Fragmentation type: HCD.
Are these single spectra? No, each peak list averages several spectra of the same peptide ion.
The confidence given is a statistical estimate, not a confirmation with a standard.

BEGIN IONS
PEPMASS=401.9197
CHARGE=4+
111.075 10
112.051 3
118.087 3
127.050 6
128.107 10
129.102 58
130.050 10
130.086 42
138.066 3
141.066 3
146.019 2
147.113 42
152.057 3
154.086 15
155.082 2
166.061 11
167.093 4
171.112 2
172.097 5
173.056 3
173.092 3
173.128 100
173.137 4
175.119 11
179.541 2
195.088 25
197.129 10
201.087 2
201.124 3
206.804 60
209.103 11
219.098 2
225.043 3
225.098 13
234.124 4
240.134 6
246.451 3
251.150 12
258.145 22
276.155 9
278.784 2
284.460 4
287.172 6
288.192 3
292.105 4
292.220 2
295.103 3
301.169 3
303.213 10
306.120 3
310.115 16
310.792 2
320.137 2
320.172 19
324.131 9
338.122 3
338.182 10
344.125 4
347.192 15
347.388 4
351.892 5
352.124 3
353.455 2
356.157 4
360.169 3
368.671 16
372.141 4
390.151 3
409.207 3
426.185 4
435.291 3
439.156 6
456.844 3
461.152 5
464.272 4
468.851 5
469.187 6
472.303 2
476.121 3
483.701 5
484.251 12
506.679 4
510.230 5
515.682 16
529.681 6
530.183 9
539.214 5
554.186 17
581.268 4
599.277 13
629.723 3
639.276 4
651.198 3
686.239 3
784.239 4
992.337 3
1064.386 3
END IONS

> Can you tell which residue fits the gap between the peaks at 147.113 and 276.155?
Observed 129.042, residue mass 129.043, matched to glutamate (E).

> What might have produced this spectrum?
1. SIHGDD[Methyl]DDHDHAEK, probability 0.85
2. SIHGD[Methyl]DDDHDHAEK, probability 0.10
The doubt is over which residue is modified.

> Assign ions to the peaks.
y1+	147.113
y2+	276.155
y3+	347.192
y4+	484.251
y5+	599.277
y6++	368.671
y7++	426.185
y7+++	284.460
y8++	483.701
y12+++	468.851
y12++++	351.892
b2+	201.124
b3+	338.182
b5+	510.230
b6+	639.276
b6++	320.137
y1-H2O+	129.102
y1-NH3+	130.086
y2-H2O+	258.145
y5-H2O+	581.268
y9-H2O++	539.214
b3-H2O+	320.172
a2+	173.128
int. HG-CO	167.093
int. GD	173.056
int. AE-CO	173.092
int. HG	195.088
int. AE	201.087
int. HA	209.103
int. IH	251.150
int. HGD	310.115
int. DHA	324.131
int. HDH	390.151
int. HGDD[Methyl]	439.156
y12+++ 13C	469.187